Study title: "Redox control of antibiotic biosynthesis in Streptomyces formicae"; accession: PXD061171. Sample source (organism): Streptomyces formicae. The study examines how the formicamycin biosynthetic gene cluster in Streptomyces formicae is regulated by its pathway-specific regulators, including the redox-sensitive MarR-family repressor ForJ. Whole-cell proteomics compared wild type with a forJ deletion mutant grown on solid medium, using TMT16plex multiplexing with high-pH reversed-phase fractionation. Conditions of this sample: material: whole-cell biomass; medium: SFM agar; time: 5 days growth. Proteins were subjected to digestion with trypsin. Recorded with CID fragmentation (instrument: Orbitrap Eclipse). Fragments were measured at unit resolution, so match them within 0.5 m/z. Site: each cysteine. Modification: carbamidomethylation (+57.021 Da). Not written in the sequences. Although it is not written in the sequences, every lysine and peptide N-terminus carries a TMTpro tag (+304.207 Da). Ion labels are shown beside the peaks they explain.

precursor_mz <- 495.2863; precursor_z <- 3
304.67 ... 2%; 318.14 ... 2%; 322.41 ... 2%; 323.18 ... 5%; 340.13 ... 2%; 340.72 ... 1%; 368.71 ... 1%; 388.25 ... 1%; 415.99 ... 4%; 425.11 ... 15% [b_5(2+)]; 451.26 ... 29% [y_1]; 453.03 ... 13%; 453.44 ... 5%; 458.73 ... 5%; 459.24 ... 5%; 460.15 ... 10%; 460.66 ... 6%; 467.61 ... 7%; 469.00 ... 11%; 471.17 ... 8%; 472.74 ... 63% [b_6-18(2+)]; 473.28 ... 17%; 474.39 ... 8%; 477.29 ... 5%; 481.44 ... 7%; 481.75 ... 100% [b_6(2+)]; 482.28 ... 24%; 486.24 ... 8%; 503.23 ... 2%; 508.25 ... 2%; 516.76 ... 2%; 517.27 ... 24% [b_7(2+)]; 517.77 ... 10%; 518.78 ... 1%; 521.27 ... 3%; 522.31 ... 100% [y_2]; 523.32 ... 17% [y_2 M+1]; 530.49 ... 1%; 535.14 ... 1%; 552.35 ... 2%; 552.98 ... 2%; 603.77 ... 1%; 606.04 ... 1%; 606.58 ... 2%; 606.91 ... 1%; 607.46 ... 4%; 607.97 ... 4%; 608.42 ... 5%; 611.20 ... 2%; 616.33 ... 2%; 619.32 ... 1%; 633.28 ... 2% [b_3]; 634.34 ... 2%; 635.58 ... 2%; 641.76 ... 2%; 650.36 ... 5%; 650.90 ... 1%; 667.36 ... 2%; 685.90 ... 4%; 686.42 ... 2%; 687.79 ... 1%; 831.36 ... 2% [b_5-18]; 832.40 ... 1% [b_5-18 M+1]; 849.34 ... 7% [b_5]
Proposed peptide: CPADTIAK
Confidence: 99%
Mods: only the fixed ones
Formula: C52[13C]14H112N12[15N]4O19S
Error: +0.6 ppm
Cleavages seen: 4 of 7
Source protein: Alkaline phosphatase (KY5_4199c, A0A291QCJ4)
Protein positions: 185-192
Precursor neutral mass: 1482.837 Da
Order not shown by the fragments: C1-A3, D4-T5